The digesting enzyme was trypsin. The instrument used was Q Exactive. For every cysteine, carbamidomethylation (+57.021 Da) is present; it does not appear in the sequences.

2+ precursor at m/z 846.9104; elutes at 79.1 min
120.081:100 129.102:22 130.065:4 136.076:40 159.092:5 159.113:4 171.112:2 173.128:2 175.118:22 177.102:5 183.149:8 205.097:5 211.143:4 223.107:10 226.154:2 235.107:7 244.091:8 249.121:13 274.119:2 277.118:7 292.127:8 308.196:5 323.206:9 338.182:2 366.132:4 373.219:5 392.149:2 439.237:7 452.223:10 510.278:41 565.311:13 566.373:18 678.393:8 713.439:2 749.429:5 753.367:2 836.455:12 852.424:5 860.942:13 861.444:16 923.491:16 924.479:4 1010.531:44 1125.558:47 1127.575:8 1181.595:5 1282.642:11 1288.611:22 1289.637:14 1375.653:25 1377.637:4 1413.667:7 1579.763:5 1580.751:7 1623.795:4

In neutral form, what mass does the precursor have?
M = (m/z − 1.00728) × 2 = 1691.806 Da.

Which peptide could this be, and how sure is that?
IGFSYDSSSALLNYR
Probability correct: 90%
Not ruled out: nothing close

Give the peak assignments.
| m/z | ion |
|---|---|
| 120.081 | immonium F |
| 136.076 | immonium Y |
| 171.112 | b2 |
| 175.118 | y1 |
| 177.102 | internal GF-CO |
| 205.097 | internal GF |
| 235.107 | internal FS |
| 274.119 | internal GFS-H2O |
| 292.127 | internal GFS |
| 338.182 | y2 |
| 366.132 | internal SYD |
| 452.223 | y3 |
| 565.311 | y4 |
| 678.393 | y5 |
| 749.429 | y6 |
| 836.455 | y7 |
| 923.491 | y8 |
| 1010.531 | y9 |
| 1125.558 | y10 |
| 1288.611 | y11 |
| 1375.653 | y12 |
| 1579.763 | y14 |

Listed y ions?
y1, y2, y3, y4, y5, y6, y7, y8, y9, y10, y11, y12 and y14.

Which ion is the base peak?
At m/z 120.081: immonium F, corresponding to the immonium ion of phenylalanine.